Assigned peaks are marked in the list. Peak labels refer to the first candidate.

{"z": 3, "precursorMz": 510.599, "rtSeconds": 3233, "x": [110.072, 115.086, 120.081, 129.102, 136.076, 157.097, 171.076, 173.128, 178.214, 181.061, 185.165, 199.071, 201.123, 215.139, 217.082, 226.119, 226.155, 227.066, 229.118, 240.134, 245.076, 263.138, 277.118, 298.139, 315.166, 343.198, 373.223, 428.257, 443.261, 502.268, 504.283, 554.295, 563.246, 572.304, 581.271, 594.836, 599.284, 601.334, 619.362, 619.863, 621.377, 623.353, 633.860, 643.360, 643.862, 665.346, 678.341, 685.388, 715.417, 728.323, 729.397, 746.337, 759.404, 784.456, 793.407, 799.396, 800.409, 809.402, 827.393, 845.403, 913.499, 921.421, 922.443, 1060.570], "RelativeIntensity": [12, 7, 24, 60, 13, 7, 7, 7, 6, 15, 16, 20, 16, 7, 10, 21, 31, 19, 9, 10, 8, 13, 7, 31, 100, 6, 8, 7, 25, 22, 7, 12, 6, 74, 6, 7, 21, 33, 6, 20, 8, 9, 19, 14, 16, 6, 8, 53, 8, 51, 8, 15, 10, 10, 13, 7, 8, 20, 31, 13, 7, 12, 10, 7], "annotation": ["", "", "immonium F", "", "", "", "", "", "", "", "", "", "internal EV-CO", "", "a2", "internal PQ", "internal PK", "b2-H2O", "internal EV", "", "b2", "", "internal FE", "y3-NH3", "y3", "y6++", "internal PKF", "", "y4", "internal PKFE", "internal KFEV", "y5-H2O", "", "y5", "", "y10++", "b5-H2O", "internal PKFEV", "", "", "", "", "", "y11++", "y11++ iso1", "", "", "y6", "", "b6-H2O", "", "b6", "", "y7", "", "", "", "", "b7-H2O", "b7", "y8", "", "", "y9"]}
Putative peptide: EDPKFEVIEKPQA - 0.99
Mods: none
Theoretical neutral mass: 1528.7773 Da
Matched intensity: 64%
Bonds covered: 9 of 12
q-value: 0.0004
Protein's organism: Homo sapiens
Residues whose order the peaks leave open: E1-D2, P11-A13

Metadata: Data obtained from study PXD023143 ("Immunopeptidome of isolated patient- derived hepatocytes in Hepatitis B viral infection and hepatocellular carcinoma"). Origin (species): Homo sapiens. Sample conditions: extract: HLA-I bound peptides (immunoprecipitation). No protease step here; the peptides were measured undigested. Run on Orbitrap Fusion Lumos, fragmented with HCD.